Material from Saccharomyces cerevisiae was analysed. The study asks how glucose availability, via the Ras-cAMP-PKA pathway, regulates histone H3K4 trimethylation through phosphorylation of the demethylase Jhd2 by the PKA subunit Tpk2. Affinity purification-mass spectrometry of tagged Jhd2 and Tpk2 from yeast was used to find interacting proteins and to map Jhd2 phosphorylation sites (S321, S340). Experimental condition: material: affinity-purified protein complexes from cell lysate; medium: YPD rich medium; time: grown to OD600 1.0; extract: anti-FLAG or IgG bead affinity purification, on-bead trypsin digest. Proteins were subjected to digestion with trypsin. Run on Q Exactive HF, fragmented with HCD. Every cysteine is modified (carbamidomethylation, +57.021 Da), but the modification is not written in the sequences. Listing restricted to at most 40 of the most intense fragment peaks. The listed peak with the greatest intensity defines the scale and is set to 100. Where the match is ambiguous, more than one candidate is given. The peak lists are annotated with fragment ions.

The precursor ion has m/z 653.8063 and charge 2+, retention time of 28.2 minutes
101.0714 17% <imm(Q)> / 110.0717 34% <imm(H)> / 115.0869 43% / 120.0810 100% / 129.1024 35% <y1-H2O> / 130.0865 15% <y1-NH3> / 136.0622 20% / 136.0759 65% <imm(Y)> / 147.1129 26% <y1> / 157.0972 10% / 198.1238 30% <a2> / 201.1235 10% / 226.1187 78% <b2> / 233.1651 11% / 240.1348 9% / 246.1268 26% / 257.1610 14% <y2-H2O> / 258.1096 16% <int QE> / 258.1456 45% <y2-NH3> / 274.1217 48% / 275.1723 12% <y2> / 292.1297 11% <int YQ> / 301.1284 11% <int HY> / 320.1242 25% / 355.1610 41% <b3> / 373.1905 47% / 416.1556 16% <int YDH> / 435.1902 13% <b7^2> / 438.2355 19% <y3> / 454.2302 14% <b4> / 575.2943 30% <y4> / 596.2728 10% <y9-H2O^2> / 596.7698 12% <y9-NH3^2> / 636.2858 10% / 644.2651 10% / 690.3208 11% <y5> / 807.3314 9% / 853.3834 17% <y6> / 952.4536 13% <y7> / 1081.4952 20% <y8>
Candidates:
1. PQEVYDHYQK, firm
Chemical formula: C59H83N15O19 | Bonds covered: 8 of 9 | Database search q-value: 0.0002 | Cleavage: one end was not made by the enzyme | Stretches of unproven order: P1-Q2